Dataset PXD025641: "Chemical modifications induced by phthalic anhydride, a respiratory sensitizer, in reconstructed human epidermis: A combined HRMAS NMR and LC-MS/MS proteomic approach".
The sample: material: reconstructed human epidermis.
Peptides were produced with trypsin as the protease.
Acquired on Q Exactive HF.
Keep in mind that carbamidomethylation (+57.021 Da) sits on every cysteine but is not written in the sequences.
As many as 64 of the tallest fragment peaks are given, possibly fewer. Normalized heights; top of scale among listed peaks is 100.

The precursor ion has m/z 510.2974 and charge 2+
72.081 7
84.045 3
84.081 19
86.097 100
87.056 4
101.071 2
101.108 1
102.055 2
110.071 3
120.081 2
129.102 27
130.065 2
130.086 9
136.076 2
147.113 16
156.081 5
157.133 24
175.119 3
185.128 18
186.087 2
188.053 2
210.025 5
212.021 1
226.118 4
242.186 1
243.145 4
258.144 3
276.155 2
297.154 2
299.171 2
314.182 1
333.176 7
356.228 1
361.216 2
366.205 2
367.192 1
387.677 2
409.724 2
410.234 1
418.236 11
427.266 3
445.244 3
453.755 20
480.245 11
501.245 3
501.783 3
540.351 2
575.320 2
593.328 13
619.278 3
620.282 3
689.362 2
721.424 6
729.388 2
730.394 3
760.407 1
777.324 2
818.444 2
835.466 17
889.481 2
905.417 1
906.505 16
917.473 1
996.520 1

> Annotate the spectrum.
y1	147.113
y2	276.155
y3	333.176
y4	480.245
y5	593.328
y6	721.424
y6++	361.216
y7	835.466
y7++	418.236
y8	906.505
y8++	453.755
b2	185.128
b3	299.171
b4	427.266
b5	540.351
y1-H2O	129.102
y1-NH3	130.086
y2-H2O	258.144
y5-H2O	575.320
y7-NH3	818.444
y7-NH3++	409.724
y8-NH3	889.481
y8-NH3++	445.244
a2	157.133
prec-NH3++	501.783
internal AN	186.087
internal KL	242.186
internal NK	243.145
internal ANK	314.182
internal NKL	356.228
immonium E-H2O	84.045
immonium K-NH3	84.081
immonium L/I	86.097
immonium N	87.056
immonium K	101.108
immonium E	102.055
immonium F	120.081

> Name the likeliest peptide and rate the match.
* IANKLFGEK | high, 99%

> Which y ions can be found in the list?
y1, y2, y3, y4, y5, y6, y7 and y8.

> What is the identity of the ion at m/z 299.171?
That peak, m/z 299.171, is b3: the first 3 residues (IAN), charge 1+.

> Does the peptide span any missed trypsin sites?
The missed-cleavage count is 1, with no cut after K4.

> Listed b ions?
b2, b3, b4 and b5.